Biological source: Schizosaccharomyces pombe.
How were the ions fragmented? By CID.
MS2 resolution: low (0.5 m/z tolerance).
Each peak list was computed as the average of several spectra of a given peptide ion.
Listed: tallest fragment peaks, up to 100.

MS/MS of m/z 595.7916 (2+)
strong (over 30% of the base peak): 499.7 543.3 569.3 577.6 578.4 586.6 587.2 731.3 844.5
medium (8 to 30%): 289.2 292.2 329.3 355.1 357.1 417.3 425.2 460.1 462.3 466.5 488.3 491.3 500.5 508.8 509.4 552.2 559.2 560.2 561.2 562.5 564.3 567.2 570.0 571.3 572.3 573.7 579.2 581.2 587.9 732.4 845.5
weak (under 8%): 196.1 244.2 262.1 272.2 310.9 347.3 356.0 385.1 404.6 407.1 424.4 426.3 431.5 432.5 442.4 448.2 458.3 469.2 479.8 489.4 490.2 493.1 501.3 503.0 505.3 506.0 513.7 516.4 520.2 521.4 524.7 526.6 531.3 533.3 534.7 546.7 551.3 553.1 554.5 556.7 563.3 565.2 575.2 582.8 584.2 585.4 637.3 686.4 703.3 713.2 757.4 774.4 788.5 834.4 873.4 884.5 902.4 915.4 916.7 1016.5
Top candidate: SSTAIENAQNR
Confidence: 99%
PTMs: none
Theoretical neutral mass: 1189.5687 Da
Bond coverage: 6 of 10
Source protein: Uncharacterized protein C4H3.14c (SPAC4H3.14c, Q10221)
Location: 282-292
Order not fixed by the main ion series: T3-A4, E6-N7, N10-R11
Fragment assignments: p-H2O++ (586.6), y6 (731.3), y7 (844.5), y3 (417.3), y9++ (508.8), y6 isotope (732.4), b6-H2O (571.3), y2 (289.2), y4 (488.3), b5 (460.1), y7 isotope (845.5), b4-H2O (329.3), b9 (902.4), b8 (774.4), y4 isotope (489.4), b8-NH3 (757.4), b4 (347.3), y2-NH3 (272.2), b7 (703.3), b7-NH3 (686.4), b9-H2O (884.5)